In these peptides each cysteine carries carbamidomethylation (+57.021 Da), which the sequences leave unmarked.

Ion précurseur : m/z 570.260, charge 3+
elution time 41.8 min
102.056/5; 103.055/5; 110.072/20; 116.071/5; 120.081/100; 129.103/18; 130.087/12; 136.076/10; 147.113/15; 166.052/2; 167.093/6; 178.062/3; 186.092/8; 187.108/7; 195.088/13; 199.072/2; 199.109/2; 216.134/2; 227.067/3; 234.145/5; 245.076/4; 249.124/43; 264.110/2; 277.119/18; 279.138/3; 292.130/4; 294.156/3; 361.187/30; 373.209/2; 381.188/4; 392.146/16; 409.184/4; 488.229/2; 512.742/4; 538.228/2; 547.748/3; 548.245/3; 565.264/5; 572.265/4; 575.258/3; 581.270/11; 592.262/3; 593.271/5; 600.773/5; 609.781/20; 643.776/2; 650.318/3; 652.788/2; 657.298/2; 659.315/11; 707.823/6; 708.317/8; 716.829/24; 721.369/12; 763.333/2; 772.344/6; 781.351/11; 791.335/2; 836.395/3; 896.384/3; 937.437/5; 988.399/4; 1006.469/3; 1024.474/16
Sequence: FEDVGHSTDAREMSK
Estimated probability: 0.99
Not ruled out: nothing close
Molecular formula: C70H109N21O27S
Cleavages seen: 11 of 14
Source protein: Cytochrome b5 (CYB5A, P00167)
Position in protein: 63-77
Protein's organism: Homo sapiens
Precursor neutral mass: 1707.758 Da
Residues whose order the peaks leave open: A10-M13
Fragment matches:
imm. E 102.056
imm. H 110.072
imm. F 120.081
y1-H2O 129.103
y1-NH3 130.087
y1 147.113
internal-GH-CO 167.093
internal-GH 195.088
y2-H2O 216.134
internal-ED-H2O 227.067
y2 234.145
internal-ED 245.076
a2 249.124
b2 277.119
internal-VGH 294.156
y6++ 361.187
internal-VGHS 381.188
b3 392.146
internal-DVGH 409.184
internal-AREM 488.229
y9++ 512.742
y10-H2O++ 572.265
y10++ 581.270
y11-H2O++ 600.773
y11++ 609.781
y12++ 659.315
y13-H2O++ 707.823
y13-NH3++ 708.317
y13++ 716.829
y6 721.369
y14-H2O++ 772.344
y14++ 781.351
y7 836.395
y8 937.437
b9 988.399
y9-H2O 1006.469
y9 1024.474

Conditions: The biological material was derived from Homo sapiens. Sample details: method: Q Exactive, LC-MS/MS. Which fragmentation method? HCD.